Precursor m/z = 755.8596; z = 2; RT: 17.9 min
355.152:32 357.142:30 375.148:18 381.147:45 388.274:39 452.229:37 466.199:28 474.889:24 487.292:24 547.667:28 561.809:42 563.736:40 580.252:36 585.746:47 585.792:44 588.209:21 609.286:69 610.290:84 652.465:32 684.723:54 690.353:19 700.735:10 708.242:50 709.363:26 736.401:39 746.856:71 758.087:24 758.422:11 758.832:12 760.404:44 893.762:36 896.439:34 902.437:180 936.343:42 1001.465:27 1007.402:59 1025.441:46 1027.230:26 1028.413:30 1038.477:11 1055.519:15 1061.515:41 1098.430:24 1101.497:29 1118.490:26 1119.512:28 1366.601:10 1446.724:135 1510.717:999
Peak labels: p 1510.717, y8 902.437, p-H2O(2+) 746.856, b5 609.286, b9-H2O 1007.402, b9 1025.441, y10-NH3 1101.497, y10 1118.490, y6 690.353
Proposed sequence: TKYTDPDGM[Oxidation]PELK
P(correct): 0.90
Mods: oxidation on M9; Formula: C65H103N15O24S; Calculated mass: 1509.7021 Da; Error: +1.7 ppm; Cleavages seen: 4 of 12; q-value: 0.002; Taxon: Caulobacter vibrioides; Precursor neutral mass: 1509.705 Da

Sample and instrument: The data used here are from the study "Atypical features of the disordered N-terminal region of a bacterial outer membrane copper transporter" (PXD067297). Organism of origin: Caulobacter vibrioides NA1000. Periplasmic/OM extraction with Zwittergent, FASP digestion with trypsin or trypsin/Glu-C, nanoElute C18 column, timsTOF Pro PASEF, Mascot search. Sample details: strain: NA1000; medium: PYE. Proteolysis was carried out with trypsin. The experiment used timsTOF Pro as its mass spectrometer.